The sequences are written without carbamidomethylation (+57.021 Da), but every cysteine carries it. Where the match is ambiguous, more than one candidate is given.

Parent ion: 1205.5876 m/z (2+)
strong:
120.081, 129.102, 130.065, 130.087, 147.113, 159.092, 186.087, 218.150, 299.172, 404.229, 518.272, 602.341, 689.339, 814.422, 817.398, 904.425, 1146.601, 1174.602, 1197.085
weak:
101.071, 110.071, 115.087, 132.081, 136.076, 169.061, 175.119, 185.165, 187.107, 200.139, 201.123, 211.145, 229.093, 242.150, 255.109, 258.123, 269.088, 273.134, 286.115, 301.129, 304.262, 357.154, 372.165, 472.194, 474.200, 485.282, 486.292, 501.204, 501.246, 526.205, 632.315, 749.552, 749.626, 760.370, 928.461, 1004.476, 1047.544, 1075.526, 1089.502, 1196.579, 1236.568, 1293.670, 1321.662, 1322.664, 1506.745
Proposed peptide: GQLFRPDNFVFGQSGAGNNWAK
Confidence: 0.50
Lower-ranked matches: GQIFRPDNFVFGQSGAGNNWAK 0.50
These differ only by I and L, which have the same mass.
Measured neutral mass: 2409.161 Da
Annotation (top candidate):
ion	m/z
y1	147.113
y2	218.150
y3	404.229
y4	518.272
y5	632.315
y6	689.339
y7	760.370
y8	817.398
y9	904.425
y11	1089.502
y12	1236.568
b2	186.087
b3	299.172
b5	602.341
b7	814.422
b8	928.461
b9	1075.526
b10	1174.602
b11	1321.662
b13	1506.745
y1-18	129.102
y1-17	130.087
y2-18	200.139
y2-17	201.123
y4-17	501.246
b2-17	169.061
a9	1047.544
a10	1146.601
a11	1293.670
precursor-18^2	1196.579
precursor-17^2	1197.085
int(NN)	229.093
int(QL)	242.150
int(WA)	258.123
int(NW-28)	273.134
int(GNN)	286.115
int(NW)	301.129
int(AGNN)	357.154
int(NWA)	372.165
int(GNNW)	472.194
int(PDNF)	474.200
immonium Q	101.071
immonium F	120.081
immonium W	159.092
b11+i	1322.664

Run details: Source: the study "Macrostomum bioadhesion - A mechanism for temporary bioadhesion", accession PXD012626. Organism: Macrostomum lignano. Conditions of this sample: strain: DV1. For digestion, trypsin was used. Run on Q Exactive, fragmented with HCD.